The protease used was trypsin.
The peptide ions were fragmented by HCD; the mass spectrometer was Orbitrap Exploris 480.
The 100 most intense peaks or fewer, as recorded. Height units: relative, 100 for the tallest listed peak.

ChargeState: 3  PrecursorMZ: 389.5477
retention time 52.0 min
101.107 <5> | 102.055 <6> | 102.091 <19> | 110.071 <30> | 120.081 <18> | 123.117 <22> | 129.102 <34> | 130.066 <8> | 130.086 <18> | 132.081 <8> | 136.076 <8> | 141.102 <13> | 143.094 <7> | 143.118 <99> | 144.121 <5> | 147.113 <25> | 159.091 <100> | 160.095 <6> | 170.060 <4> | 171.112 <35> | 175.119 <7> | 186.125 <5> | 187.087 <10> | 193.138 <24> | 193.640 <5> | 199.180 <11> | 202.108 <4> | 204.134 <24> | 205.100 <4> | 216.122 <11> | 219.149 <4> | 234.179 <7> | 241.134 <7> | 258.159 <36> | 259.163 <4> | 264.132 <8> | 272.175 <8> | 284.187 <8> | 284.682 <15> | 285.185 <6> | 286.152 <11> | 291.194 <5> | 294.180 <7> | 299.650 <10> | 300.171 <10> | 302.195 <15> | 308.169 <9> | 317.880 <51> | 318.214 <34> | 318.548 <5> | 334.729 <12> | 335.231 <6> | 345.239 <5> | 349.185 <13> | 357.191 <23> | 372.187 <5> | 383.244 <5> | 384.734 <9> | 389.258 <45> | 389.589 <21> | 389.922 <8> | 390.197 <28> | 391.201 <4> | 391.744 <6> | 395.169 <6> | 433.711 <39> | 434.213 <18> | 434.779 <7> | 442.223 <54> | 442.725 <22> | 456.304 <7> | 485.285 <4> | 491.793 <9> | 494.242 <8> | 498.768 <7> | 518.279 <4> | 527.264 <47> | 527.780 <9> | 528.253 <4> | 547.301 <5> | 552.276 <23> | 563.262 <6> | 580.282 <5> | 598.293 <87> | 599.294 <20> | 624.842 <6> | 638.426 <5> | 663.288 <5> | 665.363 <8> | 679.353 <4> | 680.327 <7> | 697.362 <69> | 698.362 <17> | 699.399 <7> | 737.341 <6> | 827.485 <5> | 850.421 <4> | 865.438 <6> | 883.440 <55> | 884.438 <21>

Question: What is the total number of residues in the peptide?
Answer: Peptide length = 11 residues.

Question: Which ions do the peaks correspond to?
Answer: [(147.113, "y1 +K"), (204.134, "y2 +G"), (264.132, "y5^2+ +HGE"), (598.293, "y6 +A"), (299.650, "y6^2+"), (697.362, "y7 +V"), (349.185, "y7^2+"), (883.440, "y8 +W"), (442.223, "y8^2+"), (498.768, "y9^2+ +I"), (171.112, "b2 +LG"), (129.102, "y1-18"), (130.086, "y1-17"), (186.125, "y2-18"), (372.187, "y4-18"), (187.087, "y4-17^2+"), (580.282, "y6-18"), (679.353, "y7-18"), (865.438, "y8-18"), (433.711, "y8-17^2+"), (143.118, "a2"), (258.159, "internal WV-28"), (272.175, "internal IW-28"), (286.152, "internal WV"), (300.171, "internal IW"), (308.169, "internal VAH"), (357.191, "internal GIW"), (395.169, "internal AHGE"), (101.107, "immonium K"), (102.055, "immonium E"), (110.071, "immonium H"), (159.091, "immonium W"), (144.121, "a2 isotope"), (160.095, "immonium W isotope"), (259.163, "internal WV-28 isotope"), (434.213, "y8-17^2+ isotope"), (442.725, "y8^2+ isotope"), (599.294, "y6 isotope"), (698.362, "y7 isotope"), (884.438, "y8 isotope")]

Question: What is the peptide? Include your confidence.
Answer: LGIWVAHGEGK
Reliability: confident

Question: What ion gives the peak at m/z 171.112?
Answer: The ion observed at m/z 171.112 is b2. It represents the first 2 residues (LG), charge 1+.

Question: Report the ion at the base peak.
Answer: The ion at m/z 159.091 is immonium W, corresponding to the immonium ion of tryptophan.